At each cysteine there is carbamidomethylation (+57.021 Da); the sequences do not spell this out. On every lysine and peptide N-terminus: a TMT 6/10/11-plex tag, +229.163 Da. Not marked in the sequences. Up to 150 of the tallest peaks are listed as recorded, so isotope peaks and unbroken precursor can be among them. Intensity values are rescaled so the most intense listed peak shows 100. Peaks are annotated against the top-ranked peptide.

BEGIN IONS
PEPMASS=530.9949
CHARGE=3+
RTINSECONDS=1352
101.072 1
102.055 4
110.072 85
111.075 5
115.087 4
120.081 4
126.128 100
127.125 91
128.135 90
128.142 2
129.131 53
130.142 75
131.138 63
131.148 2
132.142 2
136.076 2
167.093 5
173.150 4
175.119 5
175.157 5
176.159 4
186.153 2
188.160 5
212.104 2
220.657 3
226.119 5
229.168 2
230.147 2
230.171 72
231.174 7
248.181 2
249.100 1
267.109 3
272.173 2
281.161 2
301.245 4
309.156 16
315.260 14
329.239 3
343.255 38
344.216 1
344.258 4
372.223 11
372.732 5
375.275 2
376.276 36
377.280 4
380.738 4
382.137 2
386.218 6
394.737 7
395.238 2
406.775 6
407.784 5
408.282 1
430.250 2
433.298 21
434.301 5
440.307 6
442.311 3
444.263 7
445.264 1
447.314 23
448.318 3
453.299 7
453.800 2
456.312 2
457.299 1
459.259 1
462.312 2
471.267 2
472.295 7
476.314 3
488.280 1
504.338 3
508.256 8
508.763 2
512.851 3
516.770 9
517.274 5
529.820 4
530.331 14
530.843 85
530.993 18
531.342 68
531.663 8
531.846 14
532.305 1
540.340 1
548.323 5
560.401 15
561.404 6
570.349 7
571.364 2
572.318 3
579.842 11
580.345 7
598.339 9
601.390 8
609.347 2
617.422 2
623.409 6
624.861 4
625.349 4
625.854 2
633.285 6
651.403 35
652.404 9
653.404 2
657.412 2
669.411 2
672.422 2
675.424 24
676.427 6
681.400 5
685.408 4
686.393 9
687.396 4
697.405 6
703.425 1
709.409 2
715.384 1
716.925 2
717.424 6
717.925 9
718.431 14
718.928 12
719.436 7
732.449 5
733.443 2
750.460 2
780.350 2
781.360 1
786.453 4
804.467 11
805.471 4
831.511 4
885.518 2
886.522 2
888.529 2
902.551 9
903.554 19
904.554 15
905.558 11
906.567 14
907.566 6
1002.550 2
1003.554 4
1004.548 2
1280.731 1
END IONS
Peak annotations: 376.276 (y1 +K) | 433.298 (y2 +G) | 548.323 (y3 +N(+0.98)) | 453.299 (y4 2+ +K) | 624.861 (y7 2+ +EVD) | 343.255 (b1 +I) | 472.295 (b2 +E) | 571.364 (b3 +V) | 686.393 (b4 +D) | 579.842 (b6 2+ +KN(+0.98)) | 315.260 (a1) | 530.993 (parent 3+) | 102.055 (immonium E) | 230.171 (cleaved tag) | 126.128 (reporter ion) | 127.125 (reporter ion) | 128.135 (reporter ion) | 128.142 (reporter ion) | 129.131 (reporter ion) | 130.142 (reporter ion) | 131.138 (reporter ion) | 131.148 (reporter ion) | 132.142 (reporter ion isotope) | 231.174 (cleaved tag isotope) | 344.258 (b1 isotope) | 377.280 (y1 isotope) | 434.301 (y2 isotope) | 453.800 (y4 2+ isotope) | 580.345 (b6 2+ isotope) | 687.396 (b4 isotope)
Call: IEVDKN(+0.98)GK
How sure: 99%
PTMs: deamidation on N6
Elemental formula: C62[13C]12H126N13[15N]3O21
Matched intensity: 47%
Bond coverage: 7 of 7
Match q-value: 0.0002
Species: Homo sapiens
Order not fixed by the main ion series: none

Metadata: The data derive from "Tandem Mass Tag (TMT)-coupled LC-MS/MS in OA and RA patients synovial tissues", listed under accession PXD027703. Source species: Homo sapiens. Conditions of this sample: run type: fraction series; material: synovial tissue; mixed groups: rheumatoid arthritis pools and osteoarthritis pools; extract: high pH reversed-phase peptide fraction. Digest: trypsin. Mass spectrometer: Q Exactive. Fragmentation method: HCD.